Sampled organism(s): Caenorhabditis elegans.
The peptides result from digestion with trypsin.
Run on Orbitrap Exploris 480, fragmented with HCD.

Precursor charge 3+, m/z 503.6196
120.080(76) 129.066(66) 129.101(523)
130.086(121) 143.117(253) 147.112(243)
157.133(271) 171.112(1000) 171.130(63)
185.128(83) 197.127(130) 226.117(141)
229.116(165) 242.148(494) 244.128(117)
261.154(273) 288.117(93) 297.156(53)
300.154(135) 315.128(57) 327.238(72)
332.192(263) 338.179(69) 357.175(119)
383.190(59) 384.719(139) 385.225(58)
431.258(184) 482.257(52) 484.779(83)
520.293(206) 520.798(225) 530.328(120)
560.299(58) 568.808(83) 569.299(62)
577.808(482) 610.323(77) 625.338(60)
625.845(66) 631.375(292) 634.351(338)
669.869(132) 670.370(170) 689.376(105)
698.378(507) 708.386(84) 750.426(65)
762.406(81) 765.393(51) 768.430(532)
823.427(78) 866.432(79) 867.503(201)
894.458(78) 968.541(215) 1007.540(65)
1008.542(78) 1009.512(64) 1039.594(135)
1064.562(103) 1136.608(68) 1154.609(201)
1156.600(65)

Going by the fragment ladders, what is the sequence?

Taking the precursor at m/z 503.6196 with its charge of 3+, we get a neutral mass of 1507.837 Da.

Beginning at water plus a proton (19.018), read the y ions from the C-terminus:
y1 147.112: +128.094 = K
y2 261.154: +114.042 = N
y3 332.192: +71.038 = A
y4 431.258: +99.066 = V
y5 530.328: +99.070 = V
y6 631.375: +101.047 = T
y7 768.430: +137.055 = H
y8 867.503: +99.073 = V
y9 968.541: +101.038 = T
y10 1039.594: +71.053 = A
y11 1154.609: +115.015 = D
Subtracting the last y ion from MH+: 354.24 = residues left unassigned

b ions: N-terminus first, starting mass one proton (1.007):
b2 171.112: +170.105 = tentatively A + V, or G + L/I, order unknown
b3 242.148: +71.036 = A

The complement of y 1154.609 lies 113.09 from b 242.148: L/I

The steps fix (170.105 Da)ALDATVHTVVANK, where a mass stands for residues that they leave open. Any L could be I.

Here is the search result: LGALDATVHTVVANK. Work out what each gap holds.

- LG: calculated 170.106, observed 170.105
Total: 1507.836 Da calculated, 1507.837 Da from the precursor.

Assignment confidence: 0.99
What each peak is:
b2+	171.112
y7+	768.430
y1-H2O+	129.101
y14++	698.378
b3+	242.148
y11++	577.808
y12++	634.351
y6+	631.375
y2+	261.154
AL-CO internal	157.133
y3+	332.192
a2+	143.117
y1+	147.112
y10++ 13C	520.798
y9+	968.541
y10++	520.293
y8+	867.503
y11+	1154.609
y4+	431.258
y13++ 13C	670.370
LD internal	229.116
y7++	384.719
y10+	1039.594
ALD internal	300.154
y13++	669.869
y1-NH3+	130.086
y5+	530.328
GALD internal	357.175
y2-NH3+	244.128
y14-H2O++	689.376
DAT internal	288.117
y11-H2O++	568.808
y9++	484.779
AL internal	185.128
TVH internal	338.179
y11-H2O+	1136.608
GA internal	129.066
y12-H2O++ 13C	625.845
y7-H2O+	750.426
y11-NH3++	569.299
y12-H2O++	625.338